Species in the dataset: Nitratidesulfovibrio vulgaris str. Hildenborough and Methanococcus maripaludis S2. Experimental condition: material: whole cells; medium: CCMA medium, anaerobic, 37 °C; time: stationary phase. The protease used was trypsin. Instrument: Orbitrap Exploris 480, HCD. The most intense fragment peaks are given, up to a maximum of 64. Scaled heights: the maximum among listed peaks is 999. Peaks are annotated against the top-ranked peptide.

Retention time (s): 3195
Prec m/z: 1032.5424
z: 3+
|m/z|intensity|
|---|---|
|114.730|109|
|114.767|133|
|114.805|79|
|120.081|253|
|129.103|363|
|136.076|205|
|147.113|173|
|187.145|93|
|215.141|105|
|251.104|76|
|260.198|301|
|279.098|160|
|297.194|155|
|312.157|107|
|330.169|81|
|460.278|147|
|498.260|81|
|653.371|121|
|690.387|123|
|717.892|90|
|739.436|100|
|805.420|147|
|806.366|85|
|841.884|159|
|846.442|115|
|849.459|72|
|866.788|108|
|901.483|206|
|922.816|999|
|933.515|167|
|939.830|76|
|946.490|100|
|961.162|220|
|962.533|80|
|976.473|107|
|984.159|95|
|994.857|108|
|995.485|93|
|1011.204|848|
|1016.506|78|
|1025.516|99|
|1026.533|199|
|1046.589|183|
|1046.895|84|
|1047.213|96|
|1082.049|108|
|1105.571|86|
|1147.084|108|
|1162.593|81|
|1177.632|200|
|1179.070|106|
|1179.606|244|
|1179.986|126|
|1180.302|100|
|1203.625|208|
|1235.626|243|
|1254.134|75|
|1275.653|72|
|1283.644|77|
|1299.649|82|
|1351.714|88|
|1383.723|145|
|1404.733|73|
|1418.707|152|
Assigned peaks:
mz,ion
147.11,y1 +K
260.20,y2 +I
460.28,y4 +AE
690.39,y6 +MV
805.42,y7 +D
933.52,y8 +K
1046.59,y9 +L
1177.63,y10 +M
653.37,y11++ +K
717.89,y12++ +E
846.44,y14++ +QE
1105.57,y18++
1179.07,y19++ +M(ox)
1235.63,y20++ +L
1299.65,y21++ +K
1383.72,y23++ +PA
922.82,y23+++
961.16,y24+++ +D
215.14,b2 +IT
330.17,b3 +D
498.26,b5 +PA
739.44,b7 +KL
1162.59,b10 +M(ox)EF
1275.65,b11 +I
1404.73,b12 +E
1025.52,b17++
1082.05,b18++ +L
1203.63,b20++ +KD
1418.71,b24++
129.10,y1-H2O
1147.08,y19-CH4SO++
1351.71,y23-CH4SO++
312.16,b3-H2O
1016.51,b17-H2O++
187.15,a2
1011.20,p-CH4SO+++
1026.53,p-H2O+++
297.19,int PAK
120.08,Imm-F
Peptide call: ITDPAKLM(ox)EFIEQEEKMLKDMVAEIK (90%)
Mods: oxidation on M8
Molecular formula: C136H227N31O44S3
Monoisotopic mass: 3094.5640 Da
Mass error: +13.3 ppm
Explained intensity: 71%
Bond coverage: 19 of 25
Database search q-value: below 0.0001
Stretches of unproven order: I1-T2, P4-A5, E9-F10, Q13-E14, M21-V22, A23-E24